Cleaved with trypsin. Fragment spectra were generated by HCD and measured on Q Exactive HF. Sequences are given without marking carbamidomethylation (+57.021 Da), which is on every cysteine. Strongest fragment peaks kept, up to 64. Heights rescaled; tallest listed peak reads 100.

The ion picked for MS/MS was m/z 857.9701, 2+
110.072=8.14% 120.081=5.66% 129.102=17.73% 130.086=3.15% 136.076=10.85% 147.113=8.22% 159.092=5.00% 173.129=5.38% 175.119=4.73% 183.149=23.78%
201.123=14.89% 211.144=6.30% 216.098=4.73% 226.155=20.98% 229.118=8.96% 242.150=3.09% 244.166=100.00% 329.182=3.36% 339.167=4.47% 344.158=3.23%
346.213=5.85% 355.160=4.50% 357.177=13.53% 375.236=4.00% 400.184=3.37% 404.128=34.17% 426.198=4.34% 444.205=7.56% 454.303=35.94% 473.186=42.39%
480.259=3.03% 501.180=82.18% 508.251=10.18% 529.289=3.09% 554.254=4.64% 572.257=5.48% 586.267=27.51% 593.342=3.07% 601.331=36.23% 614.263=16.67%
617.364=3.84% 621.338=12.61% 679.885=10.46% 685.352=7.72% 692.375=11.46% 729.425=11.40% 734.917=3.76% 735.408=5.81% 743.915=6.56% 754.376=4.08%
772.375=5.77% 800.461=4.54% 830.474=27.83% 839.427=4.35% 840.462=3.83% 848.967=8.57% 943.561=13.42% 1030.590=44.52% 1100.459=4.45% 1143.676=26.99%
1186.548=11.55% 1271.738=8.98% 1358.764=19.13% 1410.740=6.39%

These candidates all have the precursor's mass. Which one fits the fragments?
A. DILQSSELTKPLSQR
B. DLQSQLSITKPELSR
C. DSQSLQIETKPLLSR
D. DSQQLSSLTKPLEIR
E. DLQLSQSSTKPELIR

B = DLQSQLSITKPELSR. Count of matched b and y ions: 4 for A, 17 for B, 5 for C, 4 for D and 11 for E.

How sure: 0.99
Peak annotations: y1 (175.119), a2 (201.123), b2 (229.118), a3 (329.182), b3-H2O (339.167), int(QSQ) (344.158), b3 (357.177), y3 (375.236), b4-H2O (426.198), b4 (444.205), b5-H2O (554.254), y5 (601.331), y12^2 (679.885), b6 (685.352), y6 (729.425), y13-H2O^2 (734.917), y13-NH3^2 (735.408), y13^2 (743.915), b7-H2O (754.376), y14^2 (800.461), y7 (830.474), parent-H2O^2 (848.967), y8 (943.561), y9 (1030.590), y10 (1143.676), y11 (1271.738), y12 (1358.764)